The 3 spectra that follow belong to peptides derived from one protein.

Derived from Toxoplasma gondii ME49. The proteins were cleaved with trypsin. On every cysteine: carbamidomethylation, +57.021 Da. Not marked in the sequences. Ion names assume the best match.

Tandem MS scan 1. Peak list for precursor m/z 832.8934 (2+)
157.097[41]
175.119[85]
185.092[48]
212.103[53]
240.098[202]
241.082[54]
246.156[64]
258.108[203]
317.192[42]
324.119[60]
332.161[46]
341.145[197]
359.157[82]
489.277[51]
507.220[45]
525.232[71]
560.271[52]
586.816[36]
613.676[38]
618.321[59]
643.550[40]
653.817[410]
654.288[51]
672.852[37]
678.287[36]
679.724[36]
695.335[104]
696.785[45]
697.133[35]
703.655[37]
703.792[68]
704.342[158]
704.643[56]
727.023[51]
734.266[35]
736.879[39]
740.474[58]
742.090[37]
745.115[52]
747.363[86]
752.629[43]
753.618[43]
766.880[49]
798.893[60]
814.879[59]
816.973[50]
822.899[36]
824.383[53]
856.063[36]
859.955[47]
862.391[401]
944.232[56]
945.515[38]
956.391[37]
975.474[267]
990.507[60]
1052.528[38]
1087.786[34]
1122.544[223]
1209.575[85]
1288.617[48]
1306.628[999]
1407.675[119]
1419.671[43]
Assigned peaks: 175.119 is y1 | 246.156 is y2 | 317.192 is y3 | 489.277 is y5 | 618.321 is y6 | 747.363 is y7 | 862.391 is y8 | 975.474 is y9 | 1122.544 is y10 | 1209.575 is y11 | 1306.628 is y12 | 653.817 is y12++ | 1407.675 is y13 | 704.342 is y13++ | 258.108 is b2 | 359.157 is b3 | 1288.617 is y12-H2O | 695.335 is y13-H2O++ | 240.098 is b2-H2O | 241.082 is b2-NH3 | 341.145 is b3-H2O | 525.232 is b5-H2O | 824.383 is precursor-NH3++ | 157.097 is internal PS-CO | 185.092 is internal PS | 332.161 is internal PSF | 560.271 is internal PSFLD
Candidate sequences:
* EQTPSFLDEETAAAR | 99%

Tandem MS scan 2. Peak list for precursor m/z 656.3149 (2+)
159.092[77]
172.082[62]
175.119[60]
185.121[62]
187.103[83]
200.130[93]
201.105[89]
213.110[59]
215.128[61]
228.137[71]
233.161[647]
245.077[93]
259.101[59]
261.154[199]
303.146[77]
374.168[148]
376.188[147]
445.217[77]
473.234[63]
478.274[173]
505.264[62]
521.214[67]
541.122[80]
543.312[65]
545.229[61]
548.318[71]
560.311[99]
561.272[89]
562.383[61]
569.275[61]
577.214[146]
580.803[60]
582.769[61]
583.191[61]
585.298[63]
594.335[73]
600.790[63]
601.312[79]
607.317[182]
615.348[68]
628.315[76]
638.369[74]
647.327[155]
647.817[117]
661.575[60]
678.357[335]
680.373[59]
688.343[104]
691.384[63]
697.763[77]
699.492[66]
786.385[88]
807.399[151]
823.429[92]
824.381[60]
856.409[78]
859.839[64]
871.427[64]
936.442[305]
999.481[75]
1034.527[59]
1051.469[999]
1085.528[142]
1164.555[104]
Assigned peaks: 175.119 is y1 | 478.274 is y4 | 607.317 is y5 | 678.357 is y6 | 807.399 is y7 | 936.442 is y8 | 1051.469 is y9 | 1164.555 is y10 | 376.188 is b3 | 245.077 is internal DE
Candidate sequences:
* FLDEEAEGFVR | 99%

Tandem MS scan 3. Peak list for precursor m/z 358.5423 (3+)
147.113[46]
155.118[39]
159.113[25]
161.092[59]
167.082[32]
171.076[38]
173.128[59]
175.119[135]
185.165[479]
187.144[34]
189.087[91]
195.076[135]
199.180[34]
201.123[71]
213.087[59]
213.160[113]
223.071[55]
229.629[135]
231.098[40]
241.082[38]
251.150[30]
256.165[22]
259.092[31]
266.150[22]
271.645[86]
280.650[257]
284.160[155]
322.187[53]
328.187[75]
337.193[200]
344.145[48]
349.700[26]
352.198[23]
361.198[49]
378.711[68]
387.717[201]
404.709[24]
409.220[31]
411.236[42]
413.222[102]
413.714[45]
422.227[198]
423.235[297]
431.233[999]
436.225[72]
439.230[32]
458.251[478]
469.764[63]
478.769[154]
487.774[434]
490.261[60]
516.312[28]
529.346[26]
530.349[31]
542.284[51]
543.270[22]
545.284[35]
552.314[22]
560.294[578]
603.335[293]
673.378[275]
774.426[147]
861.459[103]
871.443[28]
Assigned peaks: 175.119 is y1 | 322.187 is y2 | 423.235 is y3 | 560.294 is y4 | 280.650 is y4++ | 673.378 is y5 | 337.193 is y5++ | 774.426 is y6 | 387.717 is y6++ | 861.459 is y7 | 431.233 is y7++ | 487.774 is y8++ | 213.160 is b2 | 542.284 is y4-H2O | 543.270 is y4-NH3 | 271.645 is y4-H2O++ | 328.187 is y5-H2O++ | 378.711 is y6-H2O++ | 422.227 is y7-H2O++ | 478.769 is y8-H2O++ | 185.165 is a2 | 161.092 is internal ST-CO | 171.076 is internal ST-H2O | 173.128 is internal LS-CO | 189.087 is internal ST | 201.123 is internal LS | 251.150 is internal LH | 352.198 is internal TLH | 439.230 is internal STLH
Candidate sequences:
* VLSTLHTFR | 99%

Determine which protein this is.
PWI domain-containing protein (TGME49_270770, S8EYE3).

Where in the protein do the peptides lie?
VLSTLHTFR (203-211), EQTPSFLDEETAAAR (573-587), FLDEEAEGFVR (751-761).

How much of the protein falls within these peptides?
They cover 4% of the protein, 35 of its 779 residues.